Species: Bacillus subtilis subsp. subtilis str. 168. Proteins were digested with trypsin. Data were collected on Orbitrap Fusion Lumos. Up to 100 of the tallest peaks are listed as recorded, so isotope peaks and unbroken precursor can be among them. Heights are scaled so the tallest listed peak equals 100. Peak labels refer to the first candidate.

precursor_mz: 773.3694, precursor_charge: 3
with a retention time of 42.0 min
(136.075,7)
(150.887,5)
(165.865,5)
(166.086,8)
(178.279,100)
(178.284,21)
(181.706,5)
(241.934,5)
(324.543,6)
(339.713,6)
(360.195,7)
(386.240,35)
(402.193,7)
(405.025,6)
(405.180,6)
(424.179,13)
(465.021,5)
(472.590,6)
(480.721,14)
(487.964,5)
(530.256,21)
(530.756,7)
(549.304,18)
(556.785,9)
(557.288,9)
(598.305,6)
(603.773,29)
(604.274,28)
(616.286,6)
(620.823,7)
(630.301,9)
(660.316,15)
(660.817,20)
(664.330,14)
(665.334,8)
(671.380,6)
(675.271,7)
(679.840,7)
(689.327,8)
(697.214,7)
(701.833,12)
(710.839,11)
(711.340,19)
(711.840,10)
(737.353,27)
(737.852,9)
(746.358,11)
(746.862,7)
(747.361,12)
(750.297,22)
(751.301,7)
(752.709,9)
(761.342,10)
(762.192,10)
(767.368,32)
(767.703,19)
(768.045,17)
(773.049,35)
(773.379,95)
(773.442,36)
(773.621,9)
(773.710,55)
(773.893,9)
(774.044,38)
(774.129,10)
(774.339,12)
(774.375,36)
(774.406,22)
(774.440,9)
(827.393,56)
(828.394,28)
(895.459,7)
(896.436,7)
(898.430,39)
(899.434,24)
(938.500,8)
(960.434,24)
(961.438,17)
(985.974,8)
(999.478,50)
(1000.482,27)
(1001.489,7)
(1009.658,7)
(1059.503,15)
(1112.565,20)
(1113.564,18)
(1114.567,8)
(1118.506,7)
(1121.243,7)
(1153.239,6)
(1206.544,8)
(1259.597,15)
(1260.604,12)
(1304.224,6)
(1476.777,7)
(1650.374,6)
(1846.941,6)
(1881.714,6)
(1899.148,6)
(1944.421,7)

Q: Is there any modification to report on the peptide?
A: Yes. Present: oxidation on M1 and oxidation on M10.

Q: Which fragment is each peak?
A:
immonium Y 136.075
int(IVM[Oxidation]) 360.195
y4+ 386.240
b3+ 405.180
b7++ 424.179
b8++ 480.721
b9++ 530.256
b9++ isotope 530.756
y5+ 549.304
y10++ 556.785
y10++ isotope 557.288
y11-CH4SO++ 598.305
b10++ 603.773
b10++ isotope 604.274
y11++ 630.301
b11++ 660.316
b11++ isotope 660.817
y6+ 664.330
y6+ isotope 665.334
int(PIVM[Oxidation]LT) 671.380
y12++ 679.840
b12-H2O++ 701.833
b12++ 710.839
b13-H2O++ 737.353
b13-H2O++ isotope 737.852
b13++ 746.358
b13++ isotope 746.862
b13++ 2nd isotope 747.361
b6+ 750.297
b6+ isotope 751.301
precursor-H2O+++ 767.368
precursor-H2O+++ isotope 767.703
y7+ 827.393
y7+ isotope 828.394
b8-CH4SO+ 896.436
y8+ 898.430
y8+ isotope 899.434
b8+ 960.434
b8+ isotope 961.438
y9+ 999.478
y9+ isotope 1000.482
y9+ 2nd isotope 1001.489
b9+ 1059.503
y10+ 1112.565
y10+ isotope 1113.564
y10+ 2nd isotope 1114.567
b10+ 1206.544
y11+ 1259.597
y11+ isotope 1260.604

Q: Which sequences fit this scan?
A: M[Oxidation]KESEEPIVM[Oxidation]LTAYDYPAAK
How sure: 0.99

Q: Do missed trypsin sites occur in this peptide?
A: 1, after K2.